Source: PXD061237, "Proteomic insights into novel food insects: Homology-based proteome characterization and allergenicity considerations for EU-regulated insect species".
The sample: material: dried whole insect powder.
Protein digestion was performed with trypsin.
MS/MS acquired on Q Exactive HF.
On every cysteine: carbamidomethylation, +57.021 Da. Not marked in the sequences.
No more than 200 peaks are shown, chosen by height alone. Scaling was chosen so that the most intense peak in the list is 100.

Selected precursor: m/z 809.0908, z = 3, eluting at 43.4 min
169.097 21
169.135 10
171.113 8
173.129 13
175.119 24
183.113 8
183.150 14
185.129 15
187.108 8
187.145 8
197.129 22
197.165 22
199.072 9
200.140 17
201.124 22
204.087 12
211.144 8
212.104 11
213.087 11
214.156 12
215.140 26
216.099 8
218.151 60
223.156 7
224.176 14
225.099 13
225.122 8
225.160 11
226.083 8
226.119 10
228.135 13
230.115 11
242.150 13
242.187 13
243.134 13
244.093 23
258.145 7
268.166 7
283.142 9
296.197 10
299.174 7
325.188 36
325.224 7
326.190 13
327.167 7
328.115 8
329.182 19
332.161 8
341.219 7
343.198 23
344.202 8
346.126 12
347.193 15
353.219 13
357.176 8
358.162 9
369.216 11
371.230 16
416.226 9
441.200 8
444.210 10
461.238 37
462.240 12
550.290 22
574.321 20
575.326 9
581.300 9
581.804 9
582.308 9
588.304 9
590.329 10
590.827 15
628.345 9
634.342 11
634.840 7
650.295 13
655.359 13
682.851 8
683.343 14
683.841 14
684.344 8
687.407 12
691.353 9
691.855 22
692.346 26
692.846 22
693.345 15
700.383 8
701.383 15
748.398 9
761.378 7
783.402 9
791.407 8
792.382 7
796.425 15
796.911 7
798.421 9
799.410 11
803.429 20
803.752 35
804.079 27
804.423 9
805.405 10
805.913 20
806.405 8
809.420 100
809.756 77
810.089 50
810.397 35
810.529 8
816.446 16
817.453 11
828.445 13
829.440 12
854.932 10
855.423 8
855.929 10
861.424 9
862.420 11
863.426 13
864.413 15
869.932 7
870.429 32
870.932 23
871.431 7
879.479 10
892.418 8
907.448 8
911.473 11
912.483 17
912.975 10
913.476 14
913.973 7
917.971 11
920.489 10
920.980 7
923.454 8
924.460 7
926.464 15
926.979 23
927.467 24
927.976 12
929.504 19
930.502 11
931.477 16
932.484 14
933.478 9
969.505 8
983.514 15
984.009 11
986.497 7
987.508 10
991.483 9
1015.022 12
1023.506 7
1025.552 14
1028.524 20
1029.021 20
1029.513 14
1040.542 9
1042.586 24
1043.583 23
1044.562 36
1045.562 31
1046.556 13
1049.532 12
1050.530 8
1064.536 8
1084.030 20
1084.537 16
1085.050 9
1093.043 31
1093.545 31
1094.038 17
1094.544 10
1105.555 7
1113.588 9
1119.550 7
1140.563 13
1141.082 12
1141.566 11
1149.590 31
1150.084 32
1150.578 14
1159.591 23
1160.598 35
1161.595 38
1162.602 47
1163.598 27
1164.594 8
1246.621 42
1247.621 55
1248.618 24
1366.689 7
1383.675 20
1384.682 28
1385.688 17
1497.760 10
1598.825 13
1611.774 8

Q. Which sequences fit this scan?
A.
1) KLESELQTLHSDLDELLNEAK: 99%

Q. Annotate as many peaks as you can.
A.
187.145,internal TL-CO
197.129,internal TL-H2O
200.140,y2-H2O
201.124,y2-NH3
212.104,internal QT-H2O
214.156,internal LQ-CO
215.140,internal TL
216.099,internal NE-CO
218.151,y2
224.176,b2-H2O
225.099,internal HS
225.122,internal LE-H2O
225.160,b2-NH3
226.083,internal NE-H2O
228.135,internal LN
230.115,internal QT
242.150,internal LQ
242.187,b2
243.134,internal LE
244.093,internal NE
325.188,internal LQT-H2O
326.190,internal LQT-H2O isotope
328.115,internal ESE-H2O
329.182,y3-H2O
341.219,internal LLN
343.198,internal LQT
344.202,internal LQT isotope
346.126,internal ESE
347.193,y3
353.219,b3-H2O
357.176,internal LNE
358.162,internal LDE
371.230,b3
444.210,y4-NH3
461.238,y4
462.240,y4 isotope
574.321,y5
575.326,y5 isotope
581.804,b10-NH3++
582.308,b10-NH3++ isotope
590.329,b10++
590.827,b10++ isotope
682.851,b12-NH3++
683.343,y12-H2O++
683.841,y12-NH3++
684.344,y12-NH3++ isotope
687.407,y6
691.353,b12++
692.346,y12++
692.846,y12++ isotope
693.345,y12++ 2nd isotope
700.383,b6
799.410,y14++
805.405,b14++
805.913,b14++ isotope
816.446,y7
817.453,y7 isotope
828.445,b7
854.932,y15-NH3++
861.424,b15-NH3++
863.426,y15++
869.932,b15++
911.473,b8-H2O
912.483,b8-NH3
917.971,b16-NH3++
926.464,b16++
929.504,b8
930.502,b8 isotope
931.477,y8
932.484,y8 isotope
1025.552,b9-NH3
1042.586,b9
1043.583,b9 isotope
1044.562,y9
1045.562,y9 isotope
1084.030,y19-NH3++
1084.537,y19-NH3++ isotope
1140.563,y20-NH3++
1159.591,y10
1162.602,b10-NH3
1163.598,b10-NH3 isotope
1164.594,b10-NH3 2nd isotope
1246.621,y11
1247.621,y11 isotope
1248.618,y11 2nd isotope
1383.675,y12
1384.682,y12 isotope
1385.688,y12 2nd isotope

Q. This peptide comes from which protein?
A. Myosin heavy chain isoform L (Mhc, A0A1B1NJ80, Locusta migratoria), residues 1736 to 1756; it is shared, with other genes numbering 1.

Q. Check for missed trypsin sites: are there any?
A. 1 left uncut: after K1.